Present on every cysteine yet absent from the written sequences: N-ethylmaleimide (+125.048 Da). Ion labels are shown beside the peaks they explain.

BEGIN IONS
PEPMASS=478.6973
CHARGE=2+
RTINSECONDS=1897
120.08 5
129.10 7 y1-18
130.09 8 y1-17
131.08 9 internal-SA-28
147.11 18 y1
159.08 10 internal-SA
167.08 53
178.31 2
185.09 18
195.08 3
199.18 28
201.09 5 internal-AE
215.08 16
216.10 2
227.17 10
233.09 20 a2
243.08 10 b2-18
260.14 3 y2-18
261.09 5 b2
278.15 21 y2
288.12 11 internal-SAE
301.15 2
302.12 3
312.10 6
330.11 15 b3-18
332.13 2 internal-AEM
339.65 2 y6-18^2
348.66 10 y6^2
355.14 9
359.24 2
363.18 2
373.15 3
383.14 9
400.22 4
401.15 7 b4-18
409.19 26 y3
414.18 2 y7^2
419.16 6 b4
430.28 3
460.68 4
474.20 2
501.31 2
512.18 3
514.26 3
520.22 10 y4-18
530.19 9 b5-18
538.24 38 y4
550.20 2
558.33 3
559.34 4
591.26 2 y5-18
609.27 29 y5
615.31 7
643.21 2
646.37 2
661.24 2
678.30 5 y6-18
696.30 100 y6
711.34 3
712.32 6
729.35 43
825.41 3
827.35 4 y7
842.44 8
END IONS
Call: EMSAEMMK (confidence 99%)
PTMs: none
Chemical formula: C37H65N9O14S3
Monoisotopic mass: 955.3813 Da
Precursor error: -1.3 ppm
Matched intensity: 59%
Backbone bonds with an ion: 7 of 7
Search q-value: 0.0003
Observed mass: 955.380 Da
Stretches of unproven order: none

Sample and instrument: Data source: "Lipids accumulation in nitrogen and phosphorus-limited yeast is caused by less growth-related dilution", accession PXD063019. Species listed for the study: Yarrowia lipolytica and Rhodotorula toruloides. Conditions of this sample: strain: IFO0880; material: cells; method: label-free data-dependent acquisition, Orbitrap Fusion Lumos. Protease: trypsin. Fragmentation technique: HCD.